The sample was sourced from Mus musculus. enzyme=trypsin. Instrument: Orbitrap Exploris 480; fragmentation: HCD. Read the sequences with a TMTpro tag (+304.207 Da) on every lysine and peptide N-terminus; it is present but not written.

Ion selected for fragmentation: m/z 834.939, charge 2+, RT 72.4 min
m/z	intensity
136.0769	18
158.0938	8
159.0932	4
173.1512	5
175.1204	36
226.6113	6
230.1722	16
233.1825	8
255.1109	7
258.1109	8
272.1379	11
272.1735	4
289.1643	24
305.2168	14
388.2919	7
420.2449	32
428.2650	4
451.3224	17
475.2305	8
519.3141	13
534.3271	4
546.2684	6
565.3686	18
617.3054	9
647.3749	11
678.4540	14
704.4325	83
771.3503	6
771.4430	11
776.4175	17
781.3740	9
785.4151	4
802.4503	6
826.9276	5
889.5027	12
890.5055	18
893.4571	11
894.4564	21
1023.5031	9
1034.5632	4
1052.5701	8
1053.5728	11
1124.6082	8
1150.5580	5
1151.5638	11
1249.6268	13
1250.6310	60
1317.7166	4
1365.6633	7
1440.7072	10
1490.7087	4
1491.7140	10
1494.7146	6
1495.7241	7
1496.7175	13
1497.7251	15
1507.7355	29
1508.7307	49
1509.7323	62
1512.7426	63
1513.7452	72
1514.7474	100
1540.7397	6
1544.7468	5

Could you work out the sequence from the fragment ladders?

The neutral mass of the precursor (m/z 834.939, 2+) is 1667.863 Da.

y ladder, read from the C-terminal end, beginning with water plus a proton (19.018):
y1 175.1204: +156.1026 = R
y2 289.1643: +114.0439 = N
y? 475.2305: +186.0662 = a gap consistent with W, or A + D, or E + G
y? 546.2684: +71.0379 = A
y? 617.3054: +71.0370 = A
y? 893.4571: +276.1517 = a gap consistent with L/I + Y
y? 1150.5580: +257.1009 = a gap consistent with A + W, or E + Q
y? 1249.6268: +99.0688 = V
Spacing between the final y ion and MH+: 419.24 = D with the terminal +304.21

b-ion series, N-terminus onward, starting at 1.007 (a proton):
b1 420.2449: +419.2376 = D with the terminal +304.21
b2 519.3141: +99.0692 = V
b3 647.3749: +128.0608 = Q
b4 776.4175: +129.0426 = E
b5 889.5027: +113.0852 = L/I
b6 1052.5701: +163.0674 = Y

From these steps alone: DVQELYAA<gap 186.0662>NR. Read L as L or I.

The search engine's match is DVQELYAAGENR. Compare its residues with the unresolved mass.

186.0662 = GE (calculated 186.064)
Its calculated mass is 1667.844 Da, and the precursor gives 1667.863.

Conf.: 0.99
Fragment assignments: immonium Y at 136.08; y1-NH3+ at 158.09; y1+ at 175.12; internal AGE at 258.11; y2-NH3+ at 272.14; y2+ at 289.16; intact tag at 305.22; b1+ at 420.24; y4+ at 475.23; b2+ at 519.31; y5+ at 546.27; y6+ at 617.31; b3+ at 647.37; b4+ at 776.42; b5+ at 889.50; y8+ at 893.46; b6-H2O+ at 1034.56; b6+ at 1052.57; b6+ isotope at 1053.57; y10+ at 1150.56; y11+ at 1249.63